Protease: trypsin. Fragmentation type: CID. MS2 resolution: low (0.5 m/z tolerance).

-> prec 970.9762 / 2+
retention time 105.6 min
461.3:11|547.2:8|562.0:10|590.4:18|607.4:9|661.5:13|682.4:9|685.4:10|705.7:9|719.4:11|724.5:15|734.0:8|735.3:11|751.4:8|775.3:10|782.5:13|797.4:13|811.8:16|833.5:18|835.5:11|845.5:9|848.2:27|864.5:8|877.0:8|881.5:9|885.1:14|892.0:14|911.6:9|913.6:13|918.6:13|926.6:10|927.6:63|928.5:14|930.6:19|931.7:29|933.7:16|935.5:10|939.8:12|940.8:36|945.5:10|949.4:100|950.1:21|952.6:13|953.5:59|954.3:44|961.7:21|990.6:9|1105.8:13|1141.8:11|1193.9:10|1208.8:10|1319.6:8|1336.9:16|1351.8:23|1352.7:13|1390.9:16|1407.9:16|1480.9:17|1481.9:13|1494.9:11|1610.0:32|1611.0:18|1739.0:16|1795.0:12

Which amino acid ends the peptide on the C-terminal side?
Lysine, symbol K.

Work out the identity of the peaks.
461.3 [y4] | 590.4 [y5] | 661.5 [y6] | 705.7 [a6] | 848.2 [y14 2+] | 913.6 [y8-NH3] | 930.6 [y8] | 1208.8 [y10] | 1336.9 [y11] | 1351.8 [b11] | 1352.7 [b11 13C] | 1390.9 [y12-NH3] | 1407.9 [y12] | 1480.9 [b12] | 1481.9 [b12 13C] | 1610.0 [b13] | 1611.0 [b13 13C] | 1795.0 [b15]

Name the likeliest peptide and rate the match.
* VFTWAQYDRIAEEQGK 99%